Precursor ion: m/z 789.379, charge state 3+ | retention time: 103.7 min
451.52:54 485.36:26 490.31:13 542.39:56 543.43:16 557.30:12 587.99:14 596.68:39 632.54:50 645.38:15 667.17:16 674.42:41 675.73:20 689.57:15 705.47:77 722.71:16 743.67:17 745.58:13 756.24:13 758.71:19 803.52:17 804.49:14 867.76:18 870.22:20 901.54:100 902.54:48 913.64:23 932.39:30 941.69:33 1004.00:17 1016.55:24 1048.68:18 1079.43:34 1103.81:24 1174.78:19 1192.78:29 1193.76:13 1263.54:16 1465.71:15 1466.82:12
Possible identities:
#1 WSDADVEEFIASDPVYGPQLK: near certain
Calculated mass: 2365.1114 Da
Intensity explained: 77%
Cleavages seen: 11 of 20
Protein match: Glycine zipper 2TM domain-containing protein (LOC123165757, A0A1D6CTY7)
Position in protein: 37-57
Measured neutral mass: 2365.115 Da
Assignments: y8++ (451.52); y4 (485.36); y5 (542.39); y5 13C (543.43); b5-H2O (557.30); y11++ or b10-H2O++ (587.99); b10++ (596.68); b11++ (632.54); b6 (674.42); b12++ (675.73); y6 (705.47); b7 (803.52); y8 (901.54); y8 13C (902.54); b8 (932.39); b17++ (941.69); y9 (1016.55); b9 (1079.43); y10 (1103.81); y11 (1174.78); b10 (1192.78); b10 13C (1193.76); b11 (1263.54); b13 (1465.71); b13 13C (1466.82)

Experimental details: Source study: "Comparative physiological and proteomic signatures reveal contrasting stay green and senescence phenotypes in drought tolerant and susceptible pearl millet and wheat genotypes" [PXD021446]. Organisms in this study: Triticum aestivum and [Pennisetum] glaucum subsp. monodii. Comparative physiological and proteomic study of drought stress responses in drought-tolerant and susceptible genotypes of pearl millet (843-22B, ICTP8203) and wheat (White Fife, TRI 5630). Roots, leaves and seeds were collected from well-watered control and drought-stressed plants with four biological replicates per condition to define stay-green and senescence proteome signatures. The sample: extract: total protein, SDS-PAGE pre-fractionated, in-gel tryptic digest. For digestion, trypsin was used. Run on LTQ Orbitrap Elite, fragmented with CID. MS2 resolution: low (0.5 m/z tolerance).